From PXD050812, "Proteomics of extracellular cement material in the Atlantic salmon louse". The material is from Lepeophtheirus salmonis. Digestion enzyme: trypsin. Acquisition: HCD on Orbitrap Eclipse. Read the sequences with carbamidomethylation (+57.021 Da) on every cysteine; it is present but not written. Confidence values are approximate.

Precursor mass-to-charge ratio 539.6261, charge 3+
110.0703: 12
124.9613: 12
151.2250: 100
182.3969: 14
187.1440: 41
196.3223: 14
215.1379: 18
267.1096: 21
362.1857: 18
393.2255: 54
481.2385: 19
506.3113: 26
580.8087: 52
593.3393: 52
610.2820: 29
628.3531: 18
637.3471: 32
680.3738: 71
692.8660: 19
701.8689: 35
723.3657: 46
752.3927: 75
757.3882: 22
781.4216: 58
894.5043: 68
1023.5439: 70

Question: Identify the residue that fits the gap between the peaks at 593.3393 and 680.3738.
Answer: The step is 87.0345; serine (S) has residue mass 87.0320 and matches it.

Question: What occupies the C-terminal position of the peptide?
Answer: R, arginine.

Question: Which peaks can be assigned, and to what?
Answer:
* 393.2255 = y3
* 506.3113 = y4
* 593.3393 = y5
* 680.3738 = y6
* 781.4216 = y7
* 894.5043 = y8
* 1023.5439 = y9
* 580.8087 = y10 2+
* 637.3471 = y11 2+
* 701.8689 = y12 2+
* 752.3927 = y13 2+
* 215.1379 = b2
* 723.3657 = b6
* 362.1857 = b6 2+
* 692.8660 = y12-H2O 2+
* 187.1440 = a2
* 267.1096 = int HE
* 481.2385 = int TELH
* 110.0703 = imm. H

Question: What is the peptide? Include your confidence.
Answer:
* LTELHELTSSLFAR - 0.99

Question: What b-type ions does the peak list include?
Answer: b2 and b6.